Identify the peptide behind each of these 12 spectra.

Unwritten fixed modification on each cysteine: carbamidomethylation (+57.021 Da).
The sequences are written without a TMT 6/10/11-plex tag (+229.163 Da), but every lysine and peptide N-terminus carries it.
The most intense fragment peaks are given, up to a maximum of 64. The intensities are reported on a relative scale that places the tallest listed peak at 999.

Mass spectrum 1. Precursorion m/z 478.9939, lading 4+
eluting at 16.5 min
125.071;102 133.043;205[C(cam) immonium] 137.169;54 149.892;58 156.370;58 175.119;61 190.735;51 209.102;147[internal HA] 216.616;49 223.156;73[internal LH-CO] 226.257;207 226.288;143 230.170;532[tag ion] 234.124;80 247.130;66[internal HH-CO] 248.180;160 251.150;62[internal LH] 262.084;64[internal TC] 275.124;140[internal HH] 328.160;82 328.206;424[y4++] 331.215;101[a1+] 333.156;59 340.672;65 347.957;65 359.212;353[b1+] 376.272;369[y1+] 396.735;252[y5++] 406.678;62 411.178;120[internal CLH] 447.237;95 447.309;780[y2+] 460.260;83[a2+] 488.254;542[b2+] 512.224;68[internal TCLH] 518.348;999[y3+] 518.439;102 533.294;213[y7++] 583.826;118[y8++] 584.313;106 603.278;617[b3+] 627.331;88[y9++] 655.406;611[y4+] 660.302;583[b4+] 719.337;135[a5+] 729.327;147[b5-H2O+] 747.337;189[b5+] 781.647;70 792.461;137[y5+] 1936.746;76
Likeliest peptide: EEDGSTCLHHAAK
How sure: 99%
Elemental formula: C74[13C]8H131N21[15N]2O27S; Source protein: Histone-lysine N-methyltransferase EHMT2 (EHMT2, Q96KQ7)

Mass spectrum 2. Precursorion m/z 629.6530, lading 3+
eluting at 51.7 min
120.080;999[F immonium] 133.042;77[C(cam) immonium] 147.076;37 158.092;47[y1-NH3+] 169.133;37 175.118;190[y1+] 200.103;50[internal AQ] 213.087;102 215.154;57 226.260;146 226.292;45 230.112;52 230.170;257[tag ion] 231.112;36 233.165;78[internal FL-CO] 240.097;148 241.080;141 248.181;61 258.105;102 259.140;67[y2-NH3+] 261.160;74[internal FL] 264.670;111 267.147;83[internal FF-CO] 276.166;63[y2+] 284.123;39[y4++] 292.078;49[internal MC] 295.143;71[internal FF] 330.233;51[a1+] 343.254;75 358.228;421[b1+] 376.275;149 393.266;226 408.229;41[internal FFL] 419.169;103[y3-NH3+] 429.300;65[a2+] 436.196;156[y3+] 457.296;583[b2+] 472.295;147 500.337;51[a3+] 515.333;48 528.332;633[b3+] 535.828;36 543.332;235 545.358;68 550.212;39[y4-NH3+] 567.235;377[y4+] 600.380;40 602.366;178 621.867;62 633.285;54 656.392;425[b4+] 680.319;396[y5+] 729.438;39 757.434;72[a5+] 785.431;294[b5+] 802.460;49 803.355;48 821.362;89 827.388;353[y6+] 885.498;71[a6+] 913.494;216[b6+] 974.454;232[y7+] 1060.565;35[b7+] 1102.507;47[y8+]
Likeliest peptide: QVAQEQFFLMCTR
How sure: 99%
Elemental formula: C80[13C]4H132N21[15N]O23S2; Source protein: Ubiquitin carboxyl-terminal hydrolase 9X (USP9X, Q93008)

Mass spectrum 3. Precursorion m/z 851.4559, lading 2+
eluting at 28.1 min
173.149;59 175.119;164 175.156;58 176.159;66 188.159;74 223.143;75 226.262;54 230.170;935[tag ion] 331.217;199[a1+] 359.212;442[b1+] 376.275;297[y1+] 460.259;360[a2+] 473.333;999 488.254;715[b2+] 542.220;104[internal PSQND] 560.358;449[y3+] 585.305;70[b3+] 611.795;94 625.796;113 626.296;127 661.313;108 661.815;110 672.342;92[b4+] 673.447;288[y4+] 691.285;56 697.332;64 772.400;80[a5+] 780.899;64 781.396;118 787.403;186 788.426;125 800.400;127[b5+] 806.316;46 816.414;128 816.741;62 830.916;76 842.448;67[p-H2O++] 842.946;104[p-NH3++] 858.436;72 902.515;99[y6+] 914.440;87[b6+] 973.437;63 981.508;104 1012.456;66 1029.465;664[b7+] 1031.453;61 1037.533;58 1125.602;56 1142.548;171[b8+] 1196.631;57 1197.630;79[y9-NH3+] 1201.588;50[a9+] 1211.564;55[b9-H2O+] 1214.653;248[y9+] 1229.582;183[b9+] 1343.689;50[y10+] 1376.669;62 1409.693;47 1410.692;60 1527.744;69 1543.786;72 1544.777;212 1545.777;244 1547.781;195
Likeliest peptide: EEPSQNDISPK
How sure: 99%
Elemental formula: C67[13C]8H122N16[15N]2O26; Source protein: Nucleolar RNA helicase 2 (DDX21, Q9NR30)

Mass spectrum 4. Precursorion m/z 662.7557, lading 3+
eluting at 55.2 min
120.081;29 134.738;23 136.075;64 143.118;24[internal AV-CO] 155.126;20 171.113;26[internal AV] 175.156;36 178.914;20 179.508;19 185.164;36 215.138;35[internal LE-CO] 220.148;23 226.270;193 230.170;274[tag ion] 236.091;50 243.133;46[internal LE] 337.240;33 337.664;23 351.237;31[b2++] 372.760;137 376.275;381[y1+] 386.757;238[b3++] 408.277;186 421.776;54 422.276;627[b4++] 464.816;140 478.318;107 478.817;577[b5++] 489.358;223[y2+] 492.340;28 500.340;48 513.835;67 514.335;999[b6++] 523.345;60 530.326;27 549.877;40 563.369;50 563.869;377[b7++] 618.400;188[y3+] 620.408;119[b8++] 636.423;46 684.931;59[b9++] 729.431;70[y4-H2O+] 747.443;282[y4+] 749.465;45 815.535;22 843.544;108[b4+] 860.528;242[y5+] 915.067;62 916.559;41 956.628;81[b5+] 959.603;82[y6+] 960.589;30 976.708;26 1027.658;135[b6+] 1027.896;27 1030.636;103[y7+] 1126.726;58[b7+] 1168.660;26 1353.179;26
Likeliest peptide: KNAAIAVLEELK
How sure: 99%
Elemental formula: C82[13C]12H163N18[15N]3O24; Source protein: Double-stranded RNA-binding protein Staufen homolog 1 (STAU1, O95793)

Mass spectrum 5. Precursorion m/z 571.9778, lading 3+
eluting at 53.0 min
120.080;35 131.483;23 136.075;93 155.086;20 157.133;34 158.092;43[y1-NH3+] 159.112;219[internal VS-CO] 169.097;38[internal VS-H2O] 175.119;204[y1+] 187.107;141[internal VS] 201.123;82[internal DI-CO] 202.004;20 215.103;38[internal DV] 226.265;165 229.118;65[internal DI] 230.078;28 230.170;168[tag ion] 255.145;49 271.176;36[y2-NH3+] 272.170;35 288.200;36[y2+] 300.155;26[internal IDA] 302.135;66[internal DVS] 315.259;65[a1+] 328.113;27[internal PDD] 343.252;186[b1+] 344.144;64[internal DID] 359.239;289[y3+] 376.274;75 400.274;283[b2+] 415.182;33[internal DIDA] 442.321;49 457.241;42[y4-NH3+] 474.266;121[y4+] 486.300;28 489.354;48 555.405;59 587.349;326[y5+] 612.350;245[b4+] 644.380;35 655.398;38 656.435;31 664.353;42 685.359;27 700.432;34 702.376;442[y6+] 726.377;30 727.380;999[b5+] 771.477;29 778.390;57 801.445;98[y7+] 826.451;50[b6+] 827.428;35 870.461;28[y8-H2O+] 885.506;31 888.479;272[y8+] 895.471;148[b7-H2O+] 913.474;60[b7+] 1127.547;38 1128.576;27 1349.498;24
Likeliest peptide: LGPDDVSVDIDAIR
How sure: 99%
Elemental formula: C71[13C]4H125N18[15N]O26; Source protein: Ubiquitin-protein ligase E3A (UBE3A, Q05086)

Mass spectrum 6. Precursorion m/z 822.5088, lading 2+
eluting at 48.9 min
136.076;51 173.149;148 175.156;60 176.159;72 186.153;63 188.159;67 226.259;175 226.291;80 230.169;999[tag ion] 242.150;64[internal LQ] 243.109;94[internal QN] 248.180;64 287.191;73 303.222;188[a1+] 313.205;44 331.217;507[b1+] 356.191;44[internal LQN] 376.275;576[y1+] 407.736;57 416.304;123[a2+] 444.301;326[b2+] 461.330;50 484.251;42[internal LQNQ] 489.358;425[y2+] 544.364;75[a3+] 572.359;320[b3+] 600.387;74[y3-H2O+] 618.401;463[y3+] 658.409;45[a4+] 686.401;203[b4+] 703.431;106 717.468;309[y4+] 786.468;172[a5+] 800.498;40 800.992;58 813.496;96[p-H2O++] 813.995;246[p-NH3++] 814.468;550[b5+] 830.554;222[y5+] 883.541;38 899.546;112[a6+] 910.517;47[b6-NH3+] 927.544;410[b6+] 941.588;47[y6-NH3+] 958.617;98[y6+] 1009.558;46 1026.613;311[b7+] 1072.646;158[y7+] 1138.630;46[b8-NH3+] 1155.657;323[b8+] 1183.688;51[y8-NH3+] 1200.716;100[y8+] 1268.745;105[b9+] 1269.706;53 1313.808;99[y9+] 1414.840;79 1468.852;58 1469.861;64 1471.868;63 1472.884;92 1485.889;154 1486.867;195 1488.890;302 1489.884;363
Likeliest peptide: TLQNQLVELK
How sure: 99%
Elemental formula: C68[13C]8H132N16[15N]2O21; Source protein: Microtubule-actin cross-linking factor 1, isoforms 1/2/3/4/5 (MACF1, Q9UPN3)

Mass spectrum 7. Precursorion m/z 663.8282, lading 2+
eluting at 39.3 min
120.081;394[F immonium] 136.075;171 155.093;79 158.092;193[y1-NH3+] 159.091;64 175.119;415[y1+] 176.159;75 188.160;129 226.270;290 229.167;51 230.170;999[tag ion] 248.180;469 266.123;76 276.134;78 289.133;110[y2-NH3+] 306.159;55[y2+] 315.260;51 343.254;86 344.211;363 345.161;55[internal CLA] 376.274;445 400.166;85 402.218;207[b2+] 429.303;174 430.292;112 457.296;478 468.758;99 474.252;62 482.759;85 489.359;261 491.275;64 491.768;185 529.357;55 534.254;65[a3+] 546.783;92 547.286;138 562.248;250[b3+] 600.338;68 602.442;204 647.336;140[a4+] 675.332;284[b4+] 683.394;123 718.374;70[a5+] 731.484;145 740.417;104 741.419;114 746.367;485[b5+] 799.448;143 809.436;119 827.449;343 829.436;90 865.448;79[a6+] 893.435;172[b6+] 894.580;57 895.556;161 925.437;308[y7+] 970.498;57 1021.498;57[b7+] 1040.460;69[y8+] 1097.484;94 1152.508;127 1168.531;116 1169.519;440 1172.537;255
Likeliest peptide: GDCLAFQMR
How sure: 99%
Elemental formula: C53[13C]4H92N15[15N]O16S2; Source protein: ADP-ribosylation factor-like protein 6-interacting protein 4 (ARL6IP4, Q66PJ3)

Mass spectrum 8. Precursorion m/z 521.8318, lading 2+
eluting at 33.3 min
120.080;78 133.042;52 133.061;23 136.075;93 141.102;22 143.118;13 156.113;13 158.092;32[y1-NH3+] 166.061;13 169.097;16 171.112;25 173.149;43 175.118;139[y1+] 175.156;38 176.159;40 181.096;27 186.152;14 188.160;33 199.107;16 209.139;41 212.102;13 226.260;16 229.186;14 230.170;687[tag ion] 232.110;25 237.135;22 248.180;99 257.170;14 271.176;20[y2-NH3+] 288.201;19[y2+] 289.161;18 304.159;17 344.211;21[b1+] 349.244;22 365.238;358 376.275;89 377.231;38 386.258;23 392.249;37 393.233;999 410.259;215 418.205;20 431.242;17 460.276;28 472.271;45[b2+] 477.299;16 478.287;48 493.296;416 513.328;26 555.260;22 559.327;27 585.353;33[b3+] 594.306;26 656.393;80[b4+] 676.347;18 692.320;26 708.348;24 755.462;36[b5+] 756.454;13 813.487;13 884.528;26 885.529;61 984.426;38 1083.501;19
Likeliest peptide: NQLAVLR
How sure: 90%
Elemental formula: C43[13C]4H84N13[15N]O12; Source protein: Charged multivesicular body protein 3 (CHMP3, Q9Y3E7)

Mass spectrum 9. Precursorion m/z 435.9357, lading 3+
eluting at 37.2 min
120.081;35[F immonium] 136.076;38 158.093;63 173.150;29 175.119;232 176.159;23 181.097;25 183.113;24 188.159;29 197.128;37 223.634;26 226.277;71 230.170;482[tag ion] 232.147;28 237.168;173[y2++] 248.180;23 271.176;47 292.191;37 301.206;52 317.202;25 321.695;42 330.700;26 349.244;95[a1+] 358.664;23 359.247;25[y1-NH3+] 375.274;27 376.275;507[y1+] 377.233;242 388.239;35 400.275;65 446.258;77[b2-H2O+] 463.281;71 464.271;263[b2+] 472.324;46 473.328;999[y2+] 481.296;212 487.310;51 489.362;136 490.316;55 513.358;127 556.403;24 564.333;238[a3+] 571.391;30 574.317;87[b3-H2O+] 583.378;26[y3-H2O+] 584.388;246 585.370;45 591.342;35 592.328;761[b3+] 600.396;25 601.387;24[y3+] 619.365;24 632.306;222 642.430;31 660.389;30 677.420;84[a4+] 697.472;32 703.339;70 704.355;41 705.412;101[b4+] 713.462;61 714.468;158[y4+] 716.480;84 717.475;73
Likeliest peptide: FSQIQPK
How sure: 99%
Elemental formula: C55[13C]8H102N12[15N]2O15; Source protein: Acetoacetyl-CoA synthetase (AACS, Q86V21)

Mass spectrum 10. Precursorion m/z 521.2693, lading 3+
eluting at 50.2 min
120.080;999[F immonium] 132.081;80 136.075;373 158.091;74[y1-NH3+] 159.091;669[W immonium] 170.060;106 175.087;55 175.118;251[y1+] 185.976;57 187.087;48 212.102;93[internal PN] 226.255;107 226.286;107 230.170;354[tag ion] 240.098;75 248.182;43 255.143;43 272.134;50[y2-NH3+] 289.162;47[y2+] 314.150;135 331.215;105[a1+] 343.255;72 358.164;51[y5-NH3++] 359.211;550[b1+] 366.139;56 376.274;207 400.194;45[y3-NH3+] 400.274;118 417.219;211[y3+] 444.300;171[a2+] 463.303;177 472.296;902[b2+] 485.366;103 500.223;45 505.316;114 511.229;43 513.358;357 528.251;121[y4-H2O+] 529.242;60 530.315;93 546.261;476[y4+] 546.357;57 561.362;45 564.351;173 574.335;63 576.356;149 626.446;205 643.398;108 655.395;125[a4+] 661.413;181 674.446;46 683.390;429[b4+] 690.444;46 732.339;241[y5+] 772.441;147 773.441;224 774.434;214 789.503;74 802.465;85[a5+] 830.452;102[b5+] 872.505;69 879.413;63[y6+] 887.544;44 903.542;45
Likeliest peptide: ELPNFWEQNR
How sure: 99%
Elemental formula: C68[13C]4H105N18[15N]O20; Source protein: Carboxypeptidase D (CPD, O75976)

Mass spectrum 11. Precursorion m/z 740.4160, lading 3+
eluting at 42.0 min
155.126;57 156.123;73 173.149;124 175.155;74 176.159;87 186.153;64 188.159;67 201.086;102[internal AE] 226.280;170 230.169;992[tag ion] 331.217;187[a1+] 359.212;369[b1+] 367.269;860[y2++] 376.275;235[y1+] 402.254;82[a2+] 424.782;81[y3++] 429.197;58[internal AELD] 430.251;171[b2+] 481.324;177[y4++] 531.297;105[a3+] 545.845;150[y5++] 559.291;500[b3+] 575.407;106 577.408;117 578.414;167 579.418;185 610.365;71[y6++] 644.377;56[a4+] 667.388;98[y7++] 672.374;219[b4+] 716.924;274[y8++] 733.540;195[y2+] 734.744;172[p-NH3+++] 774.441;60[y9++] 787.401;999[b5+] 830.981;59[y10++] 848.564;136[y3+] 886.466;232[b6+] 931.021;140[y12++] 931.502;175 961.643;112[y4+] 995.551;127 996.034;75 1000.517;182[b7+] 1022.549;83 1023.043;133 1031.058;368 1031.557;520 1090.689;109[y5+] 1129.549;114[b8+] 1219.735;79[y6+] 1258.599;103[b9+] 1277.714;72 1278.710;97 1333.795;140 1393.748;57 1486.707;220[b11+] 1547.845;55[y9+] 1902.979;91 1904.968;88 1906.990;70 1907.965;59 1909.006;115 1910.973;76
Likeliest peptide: EAELDVNEELDKK
How sure: 99%
Elemental formula: C88[13C]12H166N19[15N]3O33; Source protein: Platelet-activating factor acetylhydrolase IB subunit beta (PAFAH1B1, P43034)

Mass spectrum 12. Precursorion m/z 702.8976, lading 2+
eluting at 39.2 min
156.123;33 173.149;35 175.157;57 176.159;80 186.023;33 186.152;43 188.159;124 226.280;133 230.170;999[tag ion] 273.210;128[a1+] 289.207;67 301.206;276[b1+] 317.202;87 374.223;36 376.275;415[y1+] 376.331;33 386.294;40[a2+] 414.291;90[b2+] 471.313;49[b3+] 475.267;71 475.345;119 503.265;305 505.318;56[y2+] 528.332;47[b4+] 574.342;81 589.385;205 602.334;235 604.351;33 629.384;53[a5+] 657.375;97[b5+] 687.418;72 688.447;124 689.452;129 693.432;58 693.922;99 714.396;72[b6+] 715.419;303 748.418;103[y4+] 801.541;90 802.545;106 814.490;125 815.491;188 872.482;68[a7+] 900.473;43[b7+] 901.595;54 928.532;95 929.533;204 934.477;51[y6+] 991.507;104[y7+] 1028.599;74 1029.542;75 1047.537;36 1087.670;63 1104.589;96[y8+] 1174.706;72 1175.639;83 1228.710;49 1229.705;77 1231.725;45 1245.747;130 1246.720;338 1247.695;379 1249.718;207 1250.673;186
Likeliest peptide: ALGGEGWEK
How sure: 99%
Elemental formula: C58[13C]8H103N13[15N]2O18; Source protein: FAD synthase (FLAD1, Q8NFF5)

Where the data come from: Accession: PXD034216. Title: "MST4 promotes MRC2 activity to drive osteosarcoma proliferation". The sample material stems from Homo sapiens. Proteins were cut into peptides with trypsin. Instrument and fragmentation method: Orbitrap Fusion, HCD.